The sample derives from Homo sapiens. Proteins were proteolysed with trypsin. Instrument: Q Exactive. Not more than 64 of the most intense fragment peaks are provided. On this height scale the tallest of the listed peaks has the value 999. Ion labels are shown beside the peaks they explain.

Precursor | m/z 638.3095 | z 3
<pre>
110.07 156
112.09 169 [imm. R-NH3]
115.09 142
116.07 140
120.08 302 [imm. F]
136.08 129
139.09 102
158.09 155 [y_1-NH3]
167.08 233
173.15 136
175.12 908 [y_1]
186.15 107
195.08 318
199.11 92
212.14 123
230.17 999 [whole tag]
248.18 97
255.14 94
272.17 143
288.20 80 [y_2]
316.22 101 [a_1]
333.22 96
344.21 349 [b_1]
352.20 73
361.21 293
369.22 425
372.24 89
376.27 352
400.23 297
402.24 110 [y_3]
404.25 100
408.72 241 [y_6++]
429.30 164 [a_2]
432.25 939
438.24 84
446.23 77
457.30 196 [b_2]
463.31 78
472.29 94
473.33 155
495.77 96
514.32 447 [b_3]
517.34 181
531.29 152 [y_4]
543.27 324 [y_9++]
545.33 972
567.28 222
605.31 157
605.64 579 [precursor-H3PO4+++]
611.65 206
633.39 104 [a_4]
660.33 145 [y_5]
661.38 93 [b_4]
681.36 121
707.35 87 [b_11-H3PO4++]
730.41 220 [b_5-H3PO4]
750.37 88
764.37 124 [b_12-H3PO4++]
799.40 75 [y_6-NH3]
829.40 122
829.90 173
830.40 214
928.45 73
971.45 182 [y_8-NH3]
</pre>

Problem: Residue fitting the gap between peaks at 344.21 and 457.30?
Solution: The difference is 113.09, which corresponds to leucine or isoleucine (L/I), residue mass 113.08.

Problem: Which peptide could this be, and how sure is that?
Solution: (tmt)-NLGFS(ph)PGDREENIR
Conf.: 0.99

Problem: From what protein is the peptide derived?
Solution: Bifunctional 3'-phosphoadenosine 5'-phosphosulfate synthase 2 (PAPSS2, O95340), residues 88 to 101.

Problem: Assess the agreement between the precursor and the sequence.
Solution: Theoretical m/z 638.3087; mass error +1.2 ppm.

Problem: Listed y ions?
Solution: y1, y2, y3, y4, y5, y6 and y9.